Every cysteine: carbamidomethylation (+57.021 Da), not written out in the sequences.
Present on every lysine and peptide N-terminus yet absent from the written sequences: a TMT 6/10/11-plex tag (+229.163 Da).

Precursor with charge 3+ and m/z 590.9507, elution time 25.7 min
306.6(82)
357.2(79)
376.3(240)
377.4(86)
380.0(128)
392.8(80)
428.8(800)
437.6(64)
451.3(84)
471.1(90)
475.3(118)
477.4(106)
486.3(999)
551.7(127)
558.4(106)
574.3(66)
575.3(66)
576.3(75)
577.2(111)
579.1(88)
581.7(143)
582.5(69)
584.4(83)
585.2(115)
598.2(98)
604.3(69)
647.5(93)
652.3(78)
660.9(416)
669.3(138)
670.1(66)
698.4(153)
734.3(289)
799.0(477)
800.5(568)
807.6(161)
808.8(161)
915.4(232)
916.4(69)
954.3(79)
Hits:
- RPEEDDMAFFER (99%)
PTMs: only the fixed ones | Elemental formula: C74[13C]4H116N19[15N]O25S | Calculated monoisotopic mass: 1769.8246 Da | Precursor mass error: +3.2 ppm | Explained intensity: 65% | Source protein: Protein FAM221A (FAM221A, A4D161) | Position in protein: 260-271 | Protein's organism: Homo sapiens | Neutral mass: 1769.830 Da | Order taken from the database: R1-E3, E4-D5
Ion assignments: 451.3 -> y3, 598.2 -> y4, 669.3 -> y5, 800.5 -> y6, 915.4 -> y7, 306.6 -> b3^2, 428.8 -> b5^2, 486.3 -> b6^2, 551.7 -> b7^2, 660.9 -> b9^2, 734.3 -> b10^2, 799.0 -> b11^2, 477.4 -> b6-H2O^2, 584.4 -> a3, 585.2 -> parent-H2O^3, 916.4 -> y7+i

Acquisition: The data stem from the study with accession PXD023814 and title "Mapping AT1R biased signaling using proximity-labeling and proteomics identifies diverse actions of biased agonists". This sample is of Homo sapiens origin. Sample conditions: material: cells (streptavidin-enriched proximity-labeled proteins); genotype: doxycycline-inducible AT1R-APEX overexpression; extract: biotin-streptavidin enrichment; method: TMT multiplexed labeling, Orbitrap. Proteins were proteolysed with trypsin. The fragmentation method was CID. Expect fragment mass errors of up to 0.5 m/z.